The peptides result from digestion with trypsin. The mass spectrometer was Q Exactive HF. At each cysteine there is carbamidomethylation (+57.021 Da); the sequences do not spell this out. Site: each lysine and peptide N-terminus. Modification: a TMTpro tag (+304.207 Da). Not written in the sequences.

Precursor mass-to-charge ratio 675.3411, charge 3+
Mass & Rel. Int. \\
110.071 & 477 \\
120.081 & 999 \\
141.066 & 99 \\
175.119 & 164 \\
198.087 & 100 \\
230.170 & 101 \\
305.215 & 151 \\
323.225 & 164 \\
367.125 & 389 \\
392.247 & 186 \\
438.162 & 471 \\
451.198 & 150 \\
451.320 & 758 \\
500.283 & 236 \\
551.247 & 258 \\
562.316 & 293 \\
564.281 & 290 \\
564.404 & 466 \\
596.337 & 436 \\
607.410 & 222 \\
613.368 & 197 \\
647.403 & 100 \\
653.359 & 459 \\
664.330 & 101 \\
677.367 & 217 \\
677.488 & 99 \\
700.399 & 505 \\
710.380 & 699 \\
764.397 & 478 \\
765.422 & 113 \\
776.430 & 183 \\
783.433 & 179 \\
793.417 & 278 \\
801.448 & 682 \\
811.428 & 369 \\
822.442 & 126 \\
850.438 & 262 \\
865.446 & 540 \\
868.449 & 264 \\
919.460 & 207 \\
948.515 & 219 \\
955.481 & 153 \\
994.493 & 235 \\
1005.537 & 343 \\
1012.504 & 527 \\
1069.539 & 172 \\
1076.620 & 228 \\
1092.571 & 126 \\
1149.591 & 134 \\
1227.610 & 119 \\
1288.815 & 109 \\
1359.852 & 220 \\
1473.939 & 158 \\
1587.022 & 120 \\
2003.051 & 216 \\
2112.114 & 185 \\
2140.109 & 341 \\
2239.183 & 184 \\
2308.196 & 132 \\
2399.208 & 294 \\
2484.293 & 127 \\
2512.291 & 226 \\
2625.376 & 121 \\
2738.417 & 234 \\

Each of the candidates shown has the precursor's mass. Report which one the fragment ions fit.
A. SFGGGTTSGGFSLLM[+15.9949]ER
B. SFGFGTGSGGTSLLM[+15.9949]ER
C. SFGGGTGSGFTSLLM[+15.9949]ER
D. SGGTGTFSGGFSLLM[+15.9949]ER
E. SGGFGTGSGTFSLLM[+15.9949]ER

Answer: C

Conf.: almost certain
Assignments:
m/z 175.119: y_1
m/z 451.198: y_3
m/z 564.281: y_4
m/z 677.367: y_5
m/z 764.397: y_6
m/z 865.446: y_7
m/z 1069.539: y_9
m/z 392.247: b_1
m/z 596.337: b_3
m/z 653.359: b_4
m/z 710.380: b_5
m/z 811.428: b_6
m/z 868.449: b_7
m/z 955.481: b_8
m/z 1012.504: b_9
m/z 500.283: y_4-CH4SO
m/z 613.368: y_5-CH4SO
m/z 700.399: y_6-CH4SO
m/z 801.448: y_7-CH4SO
m/z 948.515: y_8-CH4SO
m/z 1005.537: y_9-CH4SO
m/z 1092.571: y_10-CH4SO
m/z 1149.591: y_11-CH4SO
m/z 793.417: b_6-H2O
m/z 850.438: b_7-H2O
m/z 994.493: b_9-H2O
m/z 783.433: a_6
m/z 120.081: immonium F
m/z 305.215: whole tag